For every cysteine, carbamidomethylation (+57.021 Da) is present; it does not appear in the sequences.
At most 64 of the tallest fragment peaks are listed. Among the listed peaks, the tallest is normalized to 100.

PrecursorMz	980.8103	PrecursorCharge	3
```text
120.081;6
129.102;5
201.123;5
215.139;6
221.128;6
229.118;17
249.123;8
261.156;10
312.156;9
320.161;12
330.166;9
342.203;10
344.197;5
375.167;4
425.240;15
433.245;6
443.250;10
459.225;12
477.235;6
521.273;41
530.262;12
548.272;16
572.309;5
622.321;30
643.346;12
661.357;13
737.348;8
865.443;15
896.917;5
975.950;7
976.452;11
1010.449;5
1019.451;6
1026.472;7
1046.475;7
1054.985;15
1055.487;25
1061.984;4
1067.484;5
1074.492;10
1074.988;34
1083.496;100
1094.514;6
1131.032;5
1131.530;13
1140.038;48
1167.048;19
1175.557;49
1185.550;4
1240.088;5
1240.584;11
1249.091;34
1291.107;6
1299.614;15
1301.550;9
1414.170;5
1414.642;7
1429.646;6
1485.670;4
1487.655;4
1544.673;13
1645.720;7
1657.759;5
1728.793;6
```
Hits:
1. LDLTFAIGGTGTGNRNQENDKDTPYNK selected as M+1: 90%
Mods: none
Chemical formula: C124H195N37O46
Calculated monoisotopic mass: 2938.4057 Da
Explained intensity: 84%
Bonds covered: 16 of 26
Measured neutral mass: 2939.409 Da (M+1 peak)
Ions assigned: Imm-F at 120.081 | y1-H2O at 129.102 | a2 at 201.123 | LT internal at 215.139 | TF-CO internal at 221.128 | b2 at 229.118 | TF internal at 249.123 | y2 at 261.156 | DLT-H2O internal at 312.156 | TFA internal at 320.161 | DLT internal at 330.166 | b3 at 342.203 | PYN internal at 375.167 | b4-H2O at 425.240 | LTFA internal at 433.245 | b4 at 443.250 | DLTF internal at 477.235 | y4 at 521.273 | b5-H2O at 572.309 | y5 at 622.321 | b6-H2O at 643.346 | b6 at 661.357 | y6 at 737.348 | y7 at 865.443 | y15 2+ at 896.917 | y17 2+ at 975.950 | y17 2+ iso1 at 976.452 | y18 2+ at 1026.472 | y19-NH3 2+ at 1046.475 | y19 2+ at 1054.985 | y19 2+ iso1 at 1055.487 | y20-H2O 2+ at 1074.492 | y20-NH3 2+ at 1074.988 | y20 2+ at 1083.496 | y9 at 1094.514 | y21-H2O 2+ at 1131.032 | y21-NH3 2+ at 1131.530 | y21 2+ at 1140.038 | y22-NH3 2+ at 1167.048 | y22 2+ at 1175.557 | y23-H2O 2+ at 1240.088 | y23-NH3 2+ at 1240.584 | y23 2+ at 1249.091 | y24-NH3 2+ at 1291.107 | y24 2+ at 1299.614

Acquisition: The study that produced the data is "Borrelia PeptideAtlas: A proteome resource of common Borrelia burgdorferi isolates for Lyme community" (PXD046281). Taxonomy: Borreliella burgdorferi. Experimental condition: run type: fraction series; strain: B31-5A4; extract: total proteome, high pH reversed-phase fractionation; fraction: fraction 5.